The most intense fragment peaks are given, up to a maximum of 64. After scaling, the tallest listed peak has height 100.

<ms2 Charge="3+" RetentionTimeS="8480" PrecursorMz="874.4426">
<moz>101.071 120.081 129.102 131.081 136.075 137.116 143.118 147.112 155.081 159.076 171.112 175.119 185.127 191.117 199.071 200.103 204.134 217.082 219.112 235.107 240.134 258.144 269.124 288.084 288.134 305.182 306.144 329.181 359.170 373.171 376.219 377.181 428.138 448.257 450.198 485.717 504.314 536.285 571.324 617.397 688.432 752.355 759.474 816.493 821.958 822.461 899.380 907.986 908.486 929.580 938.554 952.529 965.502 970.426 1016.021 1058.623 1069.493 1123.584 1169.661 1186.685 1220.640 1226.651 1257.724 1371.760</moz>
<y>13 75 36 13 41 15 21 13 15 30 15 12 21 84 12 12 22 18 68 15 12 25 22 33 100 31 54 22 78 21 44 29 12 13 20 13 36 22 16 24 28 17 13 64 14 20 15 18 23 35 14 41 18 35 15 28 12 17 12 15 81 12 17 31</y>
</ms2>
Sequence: AFSAVDTDGN(deam)GTINAQELGAALKATGK - 99%
Chemical formula: C111H181N31O42; Calculated mass: 2620.2980 Da; Mass error: +3.0 ppm; Bonds covered: 21 of 26; Protein's organism: Homo sapiens
Assigned peaks: 147.112 (y1 +K); 204.134 (y2 +G); 305.182 (y3 +T); 376.219 (y4 +A); 504.314 (y5 +K); 617.397 (y6 +L); 688.432 (y7 +A); 759.474 (y8 +A); 816.493 (y9 +G); 929.580 (y10 +L); 1058.623 (y11 +E); 1186.685 (y12 +Q); 1257.724 (y13 +A); 1371.760 (y14 +N); 821.958 (y17^2+ +GTI); 907.986 (y19^2+ +GN(deam)); 965.502 (y20^2+ +D); 1016.021 (y21^2+ +T); 219.112 (b2 +AF); 306.144 (b3 +S); 377.181 (b4 +A); 129.102 (y1-H2O); 1169.661 (y12-NH3); 288.134 (b3-H2O); 359.170 (b4-H2O); 191.117 (a2); 131.081 (int SA-CO); 143.118 (int AV-CO); 159.076 (int SA); 171.112 (int AV); 185.127 (int AL); 199.071 (int DT-H2O); 200.103 (int AQ); 217.082 (int DT); 235.107 (int FS); 240.134 (int SAV-H2O); 258.144 (int SAV); 288.084 (int DGN(deam)); 329.181 (int TIN); 373.171 (int SAVD); 101.071 (immonium Q); 120.081 (immonium F); 822.461 (y17^2+ M+1); 908.486 (y19^2+ M+1)

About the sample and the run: Sample origin: Homo sapiens. Conditions of this sample: material: breast tumour tissue (FFPE) spiked with super-SILAC mix. Protease used: trypsin. MS2 fragmentation method: HCD.